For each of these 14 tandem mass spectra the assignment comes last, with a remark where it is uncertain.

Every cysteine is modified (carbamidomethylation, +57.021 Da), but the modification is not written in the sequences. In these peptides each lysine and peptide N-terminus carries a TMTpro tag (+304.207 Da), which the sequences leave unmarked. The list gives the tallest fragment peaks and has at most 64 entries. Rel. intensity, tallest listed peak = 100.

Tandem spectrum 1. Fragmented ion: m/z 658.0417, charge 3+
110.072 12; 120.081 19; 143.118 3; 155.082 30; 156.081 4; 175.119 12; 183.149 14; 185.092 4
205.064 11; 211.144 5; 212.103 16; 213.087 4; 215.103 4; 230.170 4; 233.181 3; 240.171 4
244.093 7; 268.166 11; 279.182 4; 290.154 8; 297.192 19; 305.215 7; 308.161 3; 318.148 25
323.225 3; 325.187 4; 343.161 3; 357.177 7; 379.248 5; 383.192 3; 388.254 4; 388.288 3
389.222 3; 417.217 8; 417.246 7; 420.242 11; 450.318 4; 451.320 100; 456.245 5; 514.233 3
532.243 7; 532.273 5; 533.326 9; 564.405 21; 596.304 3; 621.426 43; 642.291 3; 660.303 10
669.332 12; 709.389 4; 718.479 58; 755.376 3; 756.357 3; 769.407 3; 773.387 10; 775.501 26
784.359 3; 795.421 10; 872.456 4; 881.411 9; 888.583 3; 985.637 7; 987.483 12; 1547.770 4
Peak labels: none
Peptide: no confident match

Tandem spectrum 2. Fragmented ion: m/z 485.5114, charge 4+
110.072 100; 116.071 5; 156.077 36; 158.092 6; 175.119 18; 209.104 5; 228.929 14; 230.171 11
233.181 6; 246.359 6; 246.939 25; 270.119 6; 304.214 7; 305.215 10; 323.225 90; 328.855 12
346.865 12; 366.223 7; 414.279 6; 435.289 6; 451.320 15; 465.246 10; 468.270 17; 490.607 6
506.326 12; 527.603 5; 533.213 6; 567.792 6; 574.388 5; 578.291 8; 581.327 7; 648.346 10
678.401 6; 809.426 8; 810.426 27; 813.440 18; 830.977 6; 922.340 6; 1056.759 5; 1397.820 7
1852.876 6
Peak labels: none
Peptide: none found

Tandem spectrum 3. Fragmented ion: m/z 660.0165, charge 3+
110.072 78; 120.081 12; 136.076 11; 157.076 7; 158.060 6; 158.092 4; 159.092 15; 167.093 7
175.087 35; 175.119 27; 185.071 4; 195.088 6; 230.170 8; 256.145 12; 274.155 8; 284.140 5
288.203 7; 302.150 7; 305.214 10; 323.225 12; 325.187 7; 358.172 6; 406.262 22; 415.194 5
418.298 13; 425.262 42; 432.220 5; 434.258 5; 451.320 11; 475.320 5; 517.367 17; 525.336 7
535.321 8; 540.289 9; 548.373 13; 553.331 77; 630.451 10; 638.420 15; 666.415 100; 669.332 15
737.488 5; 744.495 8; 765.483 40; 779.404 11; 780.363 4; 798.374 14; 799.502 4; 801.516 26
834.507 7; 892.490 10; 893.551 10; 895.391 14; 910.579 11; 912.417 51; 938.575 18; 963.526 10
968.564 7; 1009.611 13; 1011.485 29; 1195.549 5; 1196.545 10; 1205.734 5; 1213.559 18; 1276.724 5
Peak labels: none
Peptide: no confident match

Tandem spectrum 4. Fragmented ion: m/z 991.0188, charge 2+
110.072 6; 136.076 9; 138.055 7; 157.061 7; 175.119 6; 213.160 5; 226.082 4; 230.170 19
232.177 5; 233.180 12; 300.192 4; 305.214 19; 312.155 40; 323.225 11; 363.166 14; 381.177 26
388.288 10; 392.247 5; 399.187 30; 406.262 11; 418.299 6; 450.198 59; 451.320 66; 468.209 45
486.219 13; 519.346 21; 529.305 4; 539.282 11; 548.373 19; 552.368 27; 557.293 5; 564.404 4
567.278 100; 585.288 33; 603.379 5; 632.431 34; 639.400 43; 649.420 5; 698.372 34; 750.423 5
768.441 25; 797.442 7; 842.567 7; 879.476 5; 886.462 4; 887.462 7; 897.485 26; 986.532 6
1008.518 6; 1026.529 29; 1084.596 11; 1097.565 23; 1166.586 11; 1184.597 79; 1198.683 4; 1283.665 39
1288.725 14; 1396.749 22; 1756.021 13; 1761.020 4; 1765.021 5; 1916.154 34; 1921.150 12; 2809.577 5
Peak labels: none
Peptide: unidentified

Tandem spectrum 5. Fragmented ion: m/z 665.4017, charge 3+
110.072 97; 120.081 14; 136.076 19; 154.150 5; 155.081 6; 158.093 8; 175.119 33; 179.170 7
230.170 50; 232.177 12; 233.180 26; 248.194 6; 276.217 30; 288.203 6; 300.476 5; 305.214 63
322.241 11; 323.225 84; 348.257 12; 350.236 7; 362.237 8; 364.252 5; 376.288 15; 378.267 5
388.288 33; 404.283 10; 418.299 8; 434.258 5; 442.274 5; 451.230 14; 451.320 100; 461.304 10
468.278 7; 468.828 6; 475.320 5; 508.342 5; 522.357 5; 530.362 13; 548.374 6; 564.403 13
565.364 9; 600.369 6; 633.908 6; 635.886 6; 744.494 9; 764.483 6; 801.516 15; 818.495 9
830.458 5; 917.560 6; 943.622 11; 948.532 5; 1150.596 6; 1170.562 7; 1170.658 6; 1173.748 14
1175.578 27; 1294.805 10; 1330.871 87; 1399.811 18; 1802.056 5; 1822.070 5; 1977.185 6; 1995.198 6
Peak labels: none
Peptide: not identified

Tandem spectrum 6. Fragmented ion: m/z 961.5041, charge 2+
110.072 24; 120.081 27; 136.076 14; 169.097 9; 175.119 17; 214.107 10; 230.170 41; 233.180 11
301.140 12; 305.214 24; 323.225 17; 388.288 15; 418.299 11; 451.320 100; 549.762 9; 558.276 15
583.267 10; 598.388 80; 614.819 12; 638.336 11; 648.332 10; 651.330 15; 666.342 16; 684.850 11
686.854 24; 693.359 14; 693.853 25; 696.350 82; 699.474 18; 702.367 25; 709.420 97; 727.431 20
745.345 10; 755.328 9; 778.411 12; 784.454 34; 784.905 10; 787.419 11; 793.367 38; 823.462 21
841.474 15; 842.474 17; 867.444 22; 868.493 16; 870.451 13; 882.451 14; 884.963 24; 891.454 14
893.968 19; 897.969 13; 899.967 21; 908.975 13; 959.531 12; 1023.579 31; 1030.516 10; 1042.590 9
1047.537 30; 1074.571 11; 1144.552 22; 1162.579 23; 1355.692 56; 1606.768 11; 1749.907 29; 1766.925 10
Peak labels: none
Peptide: not identified

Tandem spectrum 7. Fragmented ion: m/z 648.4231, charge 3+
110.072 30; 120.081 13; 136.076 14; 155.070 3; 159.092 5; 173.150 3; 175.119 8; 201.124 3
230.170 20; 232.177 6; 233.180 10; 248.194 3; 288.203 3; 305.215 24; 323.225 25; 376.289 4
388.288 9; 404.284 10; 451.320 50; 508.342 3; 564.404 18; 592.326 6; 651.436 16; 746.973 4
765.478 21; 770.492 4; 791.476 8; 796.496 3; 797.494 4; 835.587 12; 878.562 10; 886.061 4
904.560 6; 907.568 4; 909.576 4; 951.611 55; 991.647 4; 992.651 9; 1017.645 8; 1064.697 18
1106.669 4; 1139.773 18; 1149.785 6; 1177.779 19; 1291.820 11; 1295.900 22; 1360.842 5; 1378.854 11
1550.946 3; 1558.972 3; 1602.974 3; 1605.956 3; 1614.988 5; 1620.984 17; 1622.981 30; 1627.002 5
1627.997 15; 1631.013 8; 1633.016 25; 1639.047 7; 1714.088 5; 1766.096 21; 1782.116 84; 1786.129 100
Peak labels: whole tag at 305.215, a1 at 376.289, b1 at 404.284, y1 at 451.320, y2 at 564.404, y3 at 651.436, y4 at 765.478, y5 at 878.562, b3 at 951.611, y6 at 991.647, y6 isotope at 992.651, b4 at 1064.697, y7 at 1106.669, a5 at 1149.785, b5 at 1177.779, b6 at 1291.820, b7-H2O at 1360.842, b7 at 1378.854
Peptide: VKDLLNSLK as its M+1 isotope [90%]

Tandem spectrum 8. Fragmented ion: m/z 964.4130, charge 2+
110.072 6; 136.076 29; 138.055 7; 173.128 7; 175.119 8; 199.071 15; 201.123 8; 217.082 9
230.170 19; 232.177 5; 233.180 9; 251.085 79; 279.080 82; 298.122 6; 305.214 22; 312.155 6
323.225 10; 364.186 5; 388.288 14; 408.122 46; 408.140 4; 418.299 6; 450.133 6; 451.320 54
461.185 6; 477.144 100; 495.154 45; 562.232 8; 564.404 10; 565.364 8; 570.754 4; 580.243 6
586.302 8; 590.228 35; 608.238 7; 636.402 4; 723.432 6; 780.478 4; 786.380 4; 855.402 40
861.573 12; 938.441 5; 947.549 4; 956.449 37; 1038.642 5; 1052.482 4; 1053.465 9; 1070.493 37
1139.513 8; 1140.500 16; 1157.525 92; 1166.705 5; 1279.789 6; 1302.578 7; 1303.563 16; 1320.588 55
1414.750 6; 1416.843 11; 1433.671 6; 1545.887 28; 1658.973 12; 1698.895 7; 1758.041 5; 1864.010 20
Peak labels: none
Peptide: no reliable match

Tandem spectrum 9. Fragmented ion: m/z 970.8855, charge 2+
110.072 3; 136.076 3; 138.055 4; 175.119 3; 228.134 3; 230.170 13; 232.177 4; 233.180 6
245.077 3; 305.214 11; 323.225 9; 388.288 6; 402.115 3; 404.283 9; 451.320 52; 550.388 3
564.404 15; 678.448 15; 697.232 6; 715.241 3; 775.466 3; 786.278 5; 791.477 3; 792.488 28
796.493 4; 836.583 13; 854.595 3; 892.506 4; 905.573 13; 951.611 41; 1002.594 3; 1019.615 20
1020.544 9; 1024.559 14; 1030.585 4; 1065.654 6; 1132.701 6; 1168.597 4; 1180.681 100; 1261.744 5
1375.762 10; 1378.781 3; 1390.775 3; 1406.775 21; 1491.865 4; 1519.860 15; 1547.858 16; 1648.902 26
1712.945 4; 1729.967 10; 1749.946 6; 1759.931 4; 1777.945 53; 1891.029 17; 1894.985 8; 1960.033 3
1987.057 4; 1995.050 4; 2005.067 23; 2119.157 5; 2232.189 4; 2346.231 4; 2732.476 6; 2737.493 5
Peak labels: none
Peptide: unknown

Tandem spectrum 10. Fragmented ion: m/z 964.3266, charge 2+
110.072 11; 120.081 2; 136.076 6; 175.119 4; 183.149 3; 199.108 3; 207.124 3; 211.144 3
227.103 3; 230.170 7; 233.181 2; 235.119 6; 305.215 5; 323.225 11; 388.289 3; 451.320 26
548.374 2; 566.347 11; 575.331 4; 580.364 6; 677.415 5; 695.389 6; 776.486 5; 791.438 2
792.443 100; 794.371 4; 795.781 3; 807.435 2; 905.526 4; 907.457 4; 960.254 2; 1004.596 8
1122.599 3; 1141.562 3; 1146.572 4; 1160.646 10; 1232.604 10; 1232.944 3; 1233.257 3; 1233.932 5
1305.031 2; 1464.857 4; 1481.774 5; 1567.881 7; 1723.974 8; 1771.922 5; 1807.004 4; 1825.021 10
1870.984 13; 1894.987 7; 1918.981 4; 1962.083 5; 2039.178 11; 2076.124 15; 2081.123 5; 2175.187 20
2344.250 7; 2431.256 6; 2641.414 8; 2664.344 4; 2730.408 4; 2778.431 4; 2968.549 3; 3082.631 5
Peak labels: none
Peptide: none found

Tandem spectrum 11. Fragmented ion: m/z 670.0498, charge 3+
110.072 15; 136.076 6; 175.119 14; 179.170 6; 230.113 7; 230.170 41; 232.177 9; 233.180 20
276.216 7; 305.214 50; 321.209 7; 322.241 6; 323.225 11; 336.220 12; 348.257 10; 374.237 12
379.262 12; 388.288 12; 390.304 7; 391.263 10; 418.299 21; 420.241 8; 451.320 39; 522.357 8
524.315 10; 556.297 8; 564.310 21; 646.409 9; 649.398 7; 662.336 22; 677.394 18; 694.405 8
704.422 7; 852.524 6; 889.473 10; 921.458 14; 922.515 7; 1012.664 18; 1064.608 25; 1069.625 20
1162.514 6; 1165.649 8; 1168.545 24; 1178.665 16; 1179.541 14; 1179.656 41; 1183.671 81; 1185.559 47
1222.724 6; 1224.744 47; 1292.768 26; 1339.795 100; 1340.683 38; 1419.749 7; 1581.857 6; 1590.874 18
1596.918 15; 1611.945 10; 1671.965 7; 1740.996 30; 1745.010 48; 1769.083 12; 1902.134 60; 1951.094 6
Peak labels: none
Peptide: not identified

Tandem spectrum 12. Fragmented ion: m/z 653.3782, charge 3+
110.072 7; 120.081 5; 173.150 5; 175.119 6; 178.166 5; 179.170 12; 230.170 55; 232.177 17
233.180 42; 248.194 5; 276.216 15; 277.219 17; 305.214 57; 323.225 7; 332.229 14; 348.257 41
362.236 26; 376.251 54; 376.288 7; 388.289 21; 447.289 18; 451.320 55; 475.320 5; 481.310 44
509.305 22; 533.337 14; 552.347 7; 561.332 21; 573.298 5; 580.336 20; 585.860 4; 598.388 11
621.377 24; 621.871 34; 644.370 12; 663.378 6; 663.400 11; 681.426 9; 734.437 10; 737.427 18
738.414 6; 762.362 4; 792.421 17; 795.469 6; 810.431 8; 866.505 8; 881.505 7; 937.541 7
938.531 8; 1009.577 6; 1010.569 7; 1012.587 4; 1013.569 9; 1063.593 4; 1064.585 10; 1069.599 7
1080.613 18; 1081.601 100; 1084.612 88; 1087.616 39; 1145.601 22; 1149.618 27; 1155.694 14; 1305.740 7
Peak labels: none
Peptide: no reliable match

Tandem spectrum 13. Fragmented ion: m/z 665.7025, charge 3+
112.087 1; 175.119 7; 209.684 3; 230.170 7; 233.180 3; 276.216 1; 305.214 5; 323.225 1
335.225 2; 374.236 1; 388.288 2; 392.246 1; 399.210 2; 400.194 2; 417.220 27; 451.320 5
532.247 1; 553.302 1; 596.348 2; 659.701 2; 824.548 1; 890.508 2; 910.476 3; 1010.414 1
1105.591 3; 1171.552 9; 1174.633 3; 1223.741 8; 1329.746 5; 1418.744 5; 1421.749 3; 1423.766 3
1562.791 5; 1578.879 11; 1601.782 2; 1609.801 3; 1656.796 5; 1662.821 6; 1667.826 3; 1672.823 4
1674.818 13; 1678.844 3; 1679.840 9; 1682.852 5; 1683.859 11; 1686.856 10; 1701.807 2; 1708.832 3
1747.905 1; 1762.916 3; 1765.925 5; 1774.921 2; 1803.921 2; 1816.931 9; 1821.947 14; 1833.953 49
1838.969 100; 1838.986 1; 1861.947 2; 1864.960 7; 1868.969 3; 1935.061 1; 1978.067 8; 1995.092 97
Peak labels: none
Peptide: none found

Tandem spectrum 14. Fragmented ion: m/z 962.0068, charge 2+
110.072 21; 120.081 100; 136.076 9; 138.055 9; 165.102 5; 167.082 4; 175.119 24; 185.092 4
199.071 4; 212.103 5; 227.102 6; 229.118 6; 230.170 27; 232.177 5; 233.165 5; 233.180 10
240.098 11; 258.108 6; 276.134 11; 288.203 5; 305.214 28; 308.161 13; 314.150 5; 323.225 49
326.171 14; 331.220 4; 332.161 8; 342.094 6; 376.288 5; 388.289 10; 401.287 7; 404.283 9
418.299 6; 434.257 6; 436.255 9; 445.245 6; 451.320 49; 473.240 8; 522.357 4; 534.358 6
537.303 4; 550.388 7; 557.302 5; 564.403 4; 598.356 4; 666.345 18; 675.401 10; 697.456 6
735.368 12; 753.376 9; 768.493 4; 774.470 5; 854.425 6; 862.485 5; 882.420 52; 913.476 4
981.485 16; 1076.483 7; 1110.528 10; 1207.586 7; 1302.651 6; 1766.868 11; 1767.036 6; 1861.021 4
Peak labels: none
Peptide: unknown

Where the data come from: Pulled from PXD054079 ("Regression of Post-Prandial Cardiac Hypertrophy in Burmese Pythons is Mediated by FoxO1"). Sample source (organism): Python bivittatus. The proteins had been digested by trypsin. Data were collected on Q Exactive HF-X. Processing: isotope clusters collapsed and converted to charge 1; other peaks left as measured.